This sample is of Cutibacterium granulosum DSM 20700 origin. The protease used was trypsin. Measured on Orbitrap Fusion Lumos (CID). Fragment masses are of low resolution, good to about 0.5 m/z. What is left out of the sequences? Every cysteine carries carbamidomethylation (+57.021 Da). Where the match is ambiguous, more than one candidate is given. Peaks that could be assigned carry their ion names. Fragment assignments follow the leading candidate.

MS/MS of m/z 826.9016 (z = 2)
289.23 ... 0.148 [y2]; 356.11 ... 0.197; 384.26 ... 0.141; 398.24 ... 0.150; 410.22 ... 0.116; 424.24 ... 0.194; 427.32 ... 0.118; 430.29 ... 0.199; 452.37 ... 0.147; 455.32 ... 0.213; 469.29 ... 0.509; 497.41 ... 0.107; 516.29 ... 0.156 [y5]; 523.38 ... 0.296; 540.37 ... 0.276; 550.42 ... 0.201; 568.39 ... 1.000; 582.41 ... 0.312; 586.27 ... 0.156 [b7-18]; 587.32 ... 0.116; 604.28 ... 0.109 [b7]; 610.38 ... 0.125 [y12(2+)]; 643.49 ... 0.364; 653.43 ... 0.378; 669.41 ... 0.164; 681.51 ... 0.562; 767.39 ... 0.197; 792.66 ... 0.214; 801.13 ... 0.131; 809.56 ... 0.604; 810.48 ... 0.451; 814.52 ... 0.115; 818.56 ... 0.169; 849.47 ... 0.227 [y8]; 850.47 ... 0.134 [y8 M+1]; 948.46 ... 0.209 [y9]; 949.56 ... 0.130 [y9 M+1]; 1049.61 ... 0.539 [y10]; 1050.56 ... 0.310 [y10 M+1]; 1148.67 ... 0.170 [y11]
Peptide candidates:
- STTSGAVTVM(+15.99)DAGAVNR, high, 99%
Molecular formula: C65H113N21O27S
Monoisotopic mass: 1651.7835 Da
Precursor mass error: +3.1 ppm
Intensity explained: 24%
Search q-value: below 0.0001
Source protein: Bifunctional protein PyrR (pyrR, U1F354)
Position in protein: 2-18
Protein's organism: Cutibacterium granulosum
Observed mass: 1651.789 Da
Order not fixed by the main ion series: S1-G5, M10-A12, G13-V15, N16-R17